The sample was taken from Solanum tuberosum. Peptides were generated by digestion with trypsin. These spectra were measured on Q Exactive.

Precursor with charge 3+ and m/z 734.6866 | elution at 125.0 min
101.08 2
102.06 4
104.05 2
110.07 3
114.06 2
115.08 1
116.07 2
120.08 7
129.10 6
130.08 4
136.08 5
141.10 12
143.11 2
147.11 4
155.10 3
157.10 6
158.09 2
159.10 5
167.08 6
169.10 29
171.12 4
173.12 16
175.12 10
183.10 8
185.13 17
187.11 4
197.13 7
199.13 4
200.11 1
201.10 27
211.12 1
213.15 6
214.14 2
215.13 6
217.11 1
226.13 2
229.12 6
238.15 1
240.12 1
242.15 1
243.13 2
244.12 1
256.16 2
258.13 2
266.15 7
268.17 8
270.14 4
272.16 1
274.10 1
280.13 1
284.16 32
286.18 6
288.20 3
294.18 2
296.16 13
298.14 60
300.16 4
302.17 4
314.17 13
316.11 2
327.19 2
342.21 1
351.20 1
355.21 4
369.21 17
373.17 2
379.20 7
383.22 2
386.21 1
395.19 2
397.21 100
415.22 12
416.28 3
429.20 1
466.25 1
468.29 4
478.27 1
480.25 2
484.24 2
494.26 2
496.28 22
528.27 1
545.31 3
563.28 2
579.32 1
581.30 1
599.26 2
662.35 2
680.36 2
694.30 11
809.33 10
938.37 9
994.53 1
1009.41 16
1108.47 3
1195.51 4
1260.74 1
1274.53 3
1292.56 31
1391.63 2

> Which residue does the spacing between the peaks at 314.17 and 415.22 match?
Gap 101.05: threonine (T), residue mass 101.05.

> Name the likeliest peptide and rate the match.
* [Acetyl]-ASLTVPAEVPSVAEDC[Methylthio]EQLR, 0.99

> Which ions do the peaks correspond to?
397.21  b4-H2O
298.14  internal PAE
284.16  internal VPS
1292.56  y11
496.28  b5-H2O
369.21  internal TVPA
1009.41  y8
296.16  b3-H2O
314.17  b3
415.22  b4
694.30  y5
175.12  y1
809.33  y6
938.37  y7
268.17  internal VPA
266.15  internal VPS-H2O
286.18  a3
1195.51  y10
300.16  internal AEV
102.06  immonium E
302.17  internal SLT
1108.47  y9
288.20  y2
1274.53  y11-H2O
545.31  y4
316.11  internal AED
484.24  internal PSVAE
158.09  y1-NH3
1391.63  y12
599.26  internal PSVAED
494.26  internal PAEVP
581.30  internal PAEVPS
528.27  y4-NH3

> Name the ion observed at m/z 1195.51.
It is y10 at m/z 1195.51: the last 10 residues (SVAEDCEQLR), charge 1+.

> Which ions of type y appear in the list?
y1, y2, y4, y5, y6, y7, y8, y9, y10, y11 and y12.

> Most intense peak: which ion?
The annotation at m/z 397.21 is b4-H2O, which stands for the first 4 residues (ASLT), charge 1+ after loss of water.